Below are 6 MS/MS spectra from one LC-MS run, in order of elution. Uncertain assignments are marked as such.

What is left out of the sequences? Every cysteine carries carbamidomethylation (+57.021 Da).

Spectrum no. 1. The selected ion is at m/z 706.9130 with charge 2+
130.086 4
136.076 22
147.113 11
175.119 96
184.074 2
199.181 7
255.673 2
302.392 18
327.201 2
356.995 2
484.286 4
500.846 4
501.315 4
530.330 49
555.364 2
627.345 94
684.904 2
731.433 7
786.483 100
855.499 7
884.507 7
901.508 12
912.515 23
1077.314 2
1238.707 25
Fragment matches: y1 175.119, y4 501.315, y7 786.483, y8 901.508, b5 627.345, b8 912.515, b11 1238.707, y4-NH3 484.286, a2 199.181, internal-PTK 327.201
Best hit: LIERN(deam)TAIPTKR
Probability correct: 80%
Other candidates: another sequence or form (20%)

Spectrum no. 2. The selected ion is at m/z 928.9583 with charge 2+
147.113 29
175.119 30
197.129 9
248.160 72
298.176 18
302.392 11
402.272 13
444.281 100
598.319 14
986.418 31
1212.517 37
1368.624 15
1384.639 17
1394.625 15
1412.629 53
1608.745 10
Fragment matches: y1 147.113, y2 248.160, y4 444.281, b8 986.418, b10 1212.517, b12 1412.629, b14 1608.745, b12-H2O 1394.625, a12 1384.639, internal-PV 197.129, internal-VTP 298.176
Best hit: RPVSCPECPEVTPVTK isolated at M+1
Probability correct: 90%
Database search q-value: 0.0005

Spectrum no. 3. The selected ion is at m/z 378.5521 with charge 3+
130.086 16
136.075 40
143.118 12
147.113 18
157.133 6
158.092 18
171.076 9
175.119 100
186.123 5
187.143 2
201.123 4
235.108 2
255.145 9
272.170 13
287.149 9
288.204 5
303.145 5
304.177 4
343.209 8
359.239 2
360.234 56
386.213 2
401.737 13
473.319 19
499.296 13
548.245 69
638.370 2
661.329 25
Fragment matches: y1 175.119, y3 360.234, y4 473.319, b2 304.177, b4 548.245, b5 661.329, y1-NH3 158.092, y3-NH3 343.209, b2-NH3 287.149, internal-GK 186.123
Best hit: FRQ(deam)N(deam)LLGKR
Probability correct: 99%
Precursor mass error: -0.7 ppm
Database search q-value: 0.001

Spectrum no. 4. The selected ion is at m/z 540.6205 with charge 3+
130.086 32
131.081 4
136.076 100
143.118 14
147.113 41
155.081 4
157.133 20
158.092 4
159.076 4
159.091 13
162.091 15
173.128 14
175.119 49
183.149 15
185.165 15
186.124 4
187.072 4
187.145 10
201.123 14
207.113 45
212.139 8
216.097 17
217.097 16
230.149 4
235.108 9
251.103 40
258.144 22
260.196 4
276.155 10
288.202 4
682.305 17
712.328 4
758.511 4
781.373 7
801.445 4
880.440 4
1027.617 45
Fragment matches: y1 147.113, y2 276.155, y6 682.305, y7 781.373, y8 880.440, b2 216.097, y1-NH3 130.086, y2-H2O 258.144, immonium Y 136.076
Best hit: TNNAPIKVVGYADEK isolated at M+1
Probability correct: 90%
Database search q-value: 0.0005

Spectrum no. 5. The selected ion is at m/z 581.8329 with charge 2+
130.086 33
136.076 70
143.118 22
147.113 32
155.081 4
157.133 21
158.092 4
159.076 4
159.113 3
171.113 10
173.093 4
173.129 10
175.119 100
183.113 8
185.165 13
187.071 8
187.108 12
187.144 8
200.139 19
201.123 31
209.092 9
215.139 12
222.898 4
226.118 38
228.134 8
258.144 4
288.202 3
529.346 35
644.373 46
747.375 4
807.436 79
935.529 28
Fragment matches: y1 175.119, y2 288.202, y4 529.346, y5 644.373, y6 807.436, y7 935.529, b2 228.134, y1-NH3 158.092, a2 200.139, immonium Y 136.076
Best hit: INKYN(deam)QLLR
Probability correct: 95%
Precursor mass error: +0.5 ppm
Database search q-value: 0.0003

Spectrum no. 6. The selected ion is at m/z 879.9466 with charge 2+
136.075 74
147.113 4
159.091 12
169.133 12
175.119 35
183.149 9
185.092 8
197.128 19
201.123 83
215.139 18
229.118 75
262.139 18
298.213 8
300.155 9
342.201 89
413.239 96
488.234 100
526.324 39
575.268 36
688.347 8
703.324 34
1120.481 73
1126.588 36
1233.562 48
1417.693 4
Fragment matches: y1 147.113, y2 262.139, y13 1417.693, b2 229.118, b3 342.201, b4 413.239, b5 526.324, a2 201.123, internal-IIA 298.213
Best hit: DIIAILGVDELSEEDK
Probability correct: 80%
Other candidates: another sequence or form (20%)

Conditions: Enzymatic digestion was performed using trypsin. Mass spectrometer used: Q Exactive.